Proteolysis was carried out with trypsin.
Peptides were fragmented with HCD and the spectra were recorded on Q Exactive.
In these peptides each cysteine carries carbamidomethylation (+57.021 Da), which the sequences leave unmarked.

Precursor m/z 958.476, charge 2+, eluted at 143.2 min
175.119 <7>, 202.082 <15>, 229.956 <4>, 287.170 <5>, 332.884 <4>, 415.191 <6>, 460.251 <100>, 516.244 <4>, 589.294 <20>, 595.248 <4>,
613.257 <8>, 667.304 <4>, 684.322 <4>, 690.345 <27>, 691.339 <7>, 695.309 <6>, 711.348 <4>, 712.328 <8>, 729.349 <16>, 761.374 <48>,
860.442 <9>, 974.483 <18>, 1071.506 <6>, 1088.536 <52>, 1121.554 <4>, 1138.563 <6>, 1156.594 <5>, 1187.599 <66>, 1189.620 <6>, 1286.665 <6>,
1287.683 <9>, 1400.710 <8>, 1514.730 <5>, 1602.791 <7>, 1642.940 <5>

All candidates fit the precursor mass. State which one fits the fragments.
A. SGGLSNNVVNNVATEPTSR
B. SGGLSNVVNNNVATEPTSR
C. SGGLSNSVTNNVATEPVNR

Option A, SGGLSNNVVNNVATEPTSR.

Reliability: 99%
Interpreted peaks: 175.119 = y1 | 202.082 = b3 | 415.191 = internal SNNV | 460.251 = y4 | 516.244 = b6 | 589.294 = y5 | 613.257 = b7-NH3 | 690.345 = y6 | 711.348 = b8-H2O | 712.328 = b8-NH3 | 729.349 = b8 | 761.374 = y7 | 860.442 = y8 | 974.483 = y9 | 1071.506 = y10-NH3 | 1088.536 = y10 | 1138.563 = b12-NH3 | 1187.599 = y11 | 1286.665 = y12 | 1400.710 = y13 | 1514.730 = y14